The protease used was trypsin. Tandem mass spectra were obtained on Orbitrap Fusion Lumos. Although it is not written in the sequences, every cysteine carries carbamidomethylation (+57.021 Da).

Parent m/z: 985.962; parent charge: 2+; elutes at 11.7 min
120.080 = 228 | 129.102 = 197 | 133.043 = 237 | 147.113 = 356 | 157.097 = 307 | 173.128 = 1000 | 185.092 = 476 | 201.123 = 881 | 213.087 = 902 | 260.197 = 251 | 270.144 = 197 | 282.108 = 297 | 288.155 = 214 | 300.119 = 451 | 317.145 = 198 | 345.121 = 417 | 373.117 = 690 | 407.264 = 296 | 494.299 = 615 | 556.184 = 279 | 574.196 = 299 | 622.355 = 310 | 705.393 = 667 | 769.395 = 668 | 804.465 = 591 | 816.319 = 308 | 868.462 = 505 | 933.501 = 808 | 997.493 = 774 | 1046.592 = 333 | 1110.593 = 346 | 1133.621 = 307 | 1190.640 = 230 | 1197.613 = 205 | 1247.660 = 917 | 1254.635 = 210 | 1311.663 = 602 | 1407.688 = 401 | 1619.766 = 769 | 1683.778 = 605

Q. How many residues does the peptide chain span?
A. The peptide is 18 residues long.

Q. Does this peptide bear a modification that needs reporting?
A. Yes. Modification list: oxidation on M13.

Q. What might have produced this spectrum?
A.
#1 SLSPDCGGSIEVM(ox)QSFLK [0.99]

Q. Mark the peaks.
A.
* 173.128 = a2
* 1247.660 = y12-CH4SO
* 213.087 = internal PD
* 201.123 = b2
* 933.501 = y8-CH4SO
* 997.493 = y8
* 1619.766 = y15-CH4SO
* 373.117 = internal PDC
* 769.395 = y6
* 705.393 = y6-CH4SO
* 494.299 = y4
* 1683.778 = y15
* 1311.663 = y12
* 804.465 = y7-CH4SO
* 868.462 = y7
* 185.092 = internal SP
* 300.119 = internal SPD
* 1407.688 = y13-CH4SO
* 147.113 = y1
* 1110.593 = y9
* 1046.592 = y9-CH4SO
* 622.355 = y5
* 1133.621 = y10-CH4SO
* 157.097 = internal SP-CO
* 574.196 = internal PDCGGS
* 282.108 = internal SPD-H2O
* 407.264 = y3
* 260.197 = y2
* 133.043 = Imm-C(cam)
* 1190.640 = y11-CH4SO
* 120.080 = Imm-F
* 288.155 = b3
* 1254.635 = y11
* 1197.613 = y10
* 129.102 = y1-H2O
* 270.144 = b3-H2O

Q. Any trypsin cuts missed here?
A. None present.

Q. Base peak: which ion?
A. Ion a2 is the peak at m/z 173.128: the first 2 residues (SL), charge 1+, minus CO.

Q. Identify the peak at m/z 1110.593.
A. You are looking at y9 at m/z 1110.593, which corresponds to the last 9 residues (IEVMQSFLK), charge 1+.

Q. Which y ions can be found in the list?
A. y1, y2, y3, y4, y5, y6, y7, y8, y9, y10, y11, y12 and y15.